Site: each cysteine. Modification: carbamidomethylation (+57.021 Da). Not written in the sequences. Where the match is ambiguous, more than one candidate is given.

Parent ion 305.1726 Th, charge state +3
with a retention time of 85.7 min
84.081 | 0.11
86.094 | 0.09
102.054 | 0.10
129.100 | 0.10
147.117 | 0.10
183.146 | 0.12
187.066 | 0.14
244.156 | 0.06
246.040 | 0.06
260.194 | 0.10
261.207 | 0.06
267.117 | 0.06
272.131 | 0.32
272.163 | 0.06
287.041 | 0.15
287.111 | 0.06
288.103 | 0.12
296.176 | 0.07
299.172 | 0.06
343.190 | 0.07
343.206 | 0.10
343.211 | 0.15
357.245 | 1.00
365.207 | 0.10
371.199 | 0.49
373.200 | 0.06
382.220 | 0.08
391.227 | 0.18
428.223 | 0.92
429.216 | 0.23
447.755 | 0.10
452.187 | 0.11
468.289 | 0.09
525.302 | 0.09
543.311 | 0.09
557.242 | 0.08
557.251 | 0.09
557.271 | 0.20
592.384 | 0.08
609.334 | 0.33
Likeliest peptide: RDVGEPLK (confidence 0.98)
Mods: none | Elemental formula: C39H68N12O13 | Monoisotopic mass: 912.5029 Da | Mass error: -7.5 ppm | Bond coverage: 5 of 7 | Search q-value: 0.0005
Fragment matches:
mz,ion
357.25,y3
428.22,b4
371.20,b3
272.13,b2
557.27,b5
343.21,a3
84.08,imm. K-NH3
129.10,y1-H2O
260.19,y2
102.05,imm. E
86.09,imm. L/I
543.31,y5
468.29,y4-H2O
525.30,y5-H2O
272.16,y5++
299.17,parent-H2O+++

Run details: The sample: organism: Helicobacter pylori. Proteolytic enzyme: trypsin.